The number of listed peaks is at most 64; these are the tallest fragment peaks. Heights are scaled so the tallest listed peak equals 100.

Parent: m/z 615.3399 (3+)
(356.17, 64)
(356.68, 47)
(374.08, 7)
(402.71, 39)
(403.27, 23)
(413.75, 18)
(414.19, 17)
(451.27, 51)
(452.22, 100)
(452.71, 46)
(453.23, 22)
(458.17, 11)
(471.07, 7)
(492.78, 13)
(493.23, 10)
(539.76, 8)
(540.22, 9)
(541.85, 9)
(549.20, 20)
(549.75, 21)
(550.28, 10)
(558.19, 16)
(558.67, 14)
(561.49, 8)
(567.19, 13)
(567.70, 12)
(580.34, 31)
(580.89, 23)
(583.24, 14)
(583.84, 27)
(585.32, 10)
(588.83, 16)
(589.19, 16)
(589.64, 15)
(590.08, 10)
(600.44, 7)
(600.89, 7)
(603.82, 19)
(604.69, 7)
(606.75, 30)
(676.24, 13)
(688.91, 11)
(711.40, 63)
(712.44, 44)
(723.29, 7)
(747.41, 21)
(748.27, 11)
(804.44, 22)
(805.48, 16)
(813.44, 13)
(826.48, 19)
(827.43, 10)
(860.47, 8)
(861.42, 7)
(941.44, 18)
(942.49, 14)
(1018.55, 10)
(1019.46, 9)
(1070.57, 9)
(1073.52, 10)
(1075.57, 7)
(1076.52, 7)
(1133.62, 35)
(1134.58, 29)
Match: (+304.21)-GSQVAGVDDPYK(+304.21), 99%
Modified residues: a TMTpro tag on the N-terminus and a TMTpro tag on K12
Formula: C69[13C]14H132N16[15N]4O26
Theoretical neutral mass: 1842.9973 Da
Intensity explained: 45%
Backbone bonds with an ion: 6 of 11
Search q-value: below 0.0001
Protein: Putative drug exporters of the RND superfamily (KY5_0283c, A0A291Q0P6)
Protein positions: 104-115
Organism: Streptomyces formicae
Neutral mass: 1842.998 Da
Assigned peaks:
y3^2: 356.17
b6^2: 402.71
y4^2: 413.75
y1: 451.27
b7^2: 452.22
y7^2: 549.75
b9^2: 567.19
b10-18^2: 606.75
y3: 711.40
b5: 747.41
b5+i: 748.27
b6: 804.44
y4: 826.48
y4+i: 827.43
y5: 941.44
b8: 1018.55
b9: 1133.62
b9+i: 1134.58

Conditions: The sample derives from Streptomyces formicae. The protease used was trypsin. Instrument = Orbitrap Eclipse; fragmentation = CID. Fragment m/z values are accurate only to about 0.5.